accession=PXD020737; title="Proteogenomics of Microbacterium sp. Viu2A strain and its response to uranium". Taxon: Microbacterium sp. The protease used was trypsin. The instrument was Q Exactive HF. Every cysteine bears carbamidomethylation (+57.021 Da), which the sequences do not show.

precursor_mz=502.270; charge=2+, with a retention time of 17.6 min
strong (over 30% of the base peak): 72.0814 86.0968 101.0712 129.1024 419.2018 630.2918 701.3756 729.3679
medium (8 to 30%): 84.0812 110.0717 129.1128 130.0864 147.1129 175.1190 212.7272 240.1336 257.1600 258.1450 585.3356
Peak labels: 72.0814: immonium V; 84.0812: immonium K-NH3; 101.0712: immonium Q; 129.1024: y1-H2O; 129.1128: a1; 130.0864: y1-NH3; 147.1129: y1; 257.1600: y2-H2O; 258.1450: y2-NH3; 419.2018: b3; 585.3356: y5; 701.3756: a6; 729.3679: b6
Sequence: RFDPNVQK (prob. 0.99)
Monoisotopic mass: 1002.5247 Da
Matched intensity: 75%
Bonds covered: 3 of 7
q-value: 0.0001
Measured neutral mass: 1002.525 Da
Order not fixed by the main ion series: R1-D3, P4-V6